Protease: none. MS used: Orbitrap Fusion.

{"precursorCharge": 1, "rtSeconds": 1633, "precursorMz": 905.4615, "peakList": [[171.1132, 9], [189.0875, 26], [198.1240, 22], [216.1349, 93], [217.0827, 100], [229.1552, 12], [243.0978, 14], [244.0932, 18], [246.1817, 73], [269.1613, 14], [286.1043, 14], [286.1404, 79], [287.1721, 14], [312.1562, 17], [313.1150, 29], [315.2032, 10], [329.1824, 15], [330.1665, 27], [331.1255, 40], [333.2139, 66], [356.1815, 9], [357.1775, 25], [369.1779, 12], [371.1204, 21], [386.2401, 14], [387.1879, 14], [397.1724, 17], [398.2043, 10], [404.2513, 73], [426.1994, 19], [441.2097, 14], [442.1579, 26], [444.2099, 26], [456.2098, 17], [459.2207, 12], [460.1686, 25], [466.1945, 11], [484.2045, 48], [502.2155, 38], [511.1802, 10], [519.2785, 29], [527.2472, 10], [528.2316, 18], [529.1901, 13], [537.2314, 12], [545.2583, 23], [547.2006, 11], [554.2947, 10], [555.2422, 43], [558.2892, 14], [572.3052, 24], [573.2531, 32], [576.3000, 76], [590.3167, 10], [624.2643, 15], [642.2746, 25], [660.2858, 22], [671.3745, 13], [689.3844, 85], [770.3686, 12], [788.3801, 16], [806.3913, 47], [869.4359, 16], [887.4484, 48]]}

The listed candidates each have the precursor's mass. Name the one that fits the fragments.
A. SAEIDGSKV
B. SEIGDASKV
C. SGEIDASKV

Option B, SEIGDASKV. Match counts for b and y ions: 5 for A, 13 for B and 9 for C.

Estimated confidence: 99%
Peak labels: 246.1817 = y2, 333.2139 = y3, 404.2513 = y4, 519.2785 = y5, 576.3000 = y6, 689.3844 = y7, 217.0827 = b2, 330.1665 = b3, 387.1879 = b4, 502.2155 = b5, 573.2531 = b6, 660.2858 = b7, 788.3801 = b8, 315.2032 = y3-H2O, 386.2401 = y4-H2O, 558.2892 = y6-H2O, 671.3745 = y7-H2O, 369.1779 = b4-H2O, 484.2045 = b5-H2O, 555.2422 = b6-H2O, 642.2746 = b7-H2O, 770.3686 = b8-H2O, 189.0875 = a2, 545.2583 = a6, 887.4484 = precursor-H2O, 171.1132 = internal IG, 198.1240 = internal SK-H2O, 216.1349 = internal SK, 244.0932 = internal GDA, 269.1613 = internal ASK-H2O, 286.1404 = internal IGD, 287.1721 = internal ASK, 331.1255 = internal GDAS, 357.1775 = internal IGDA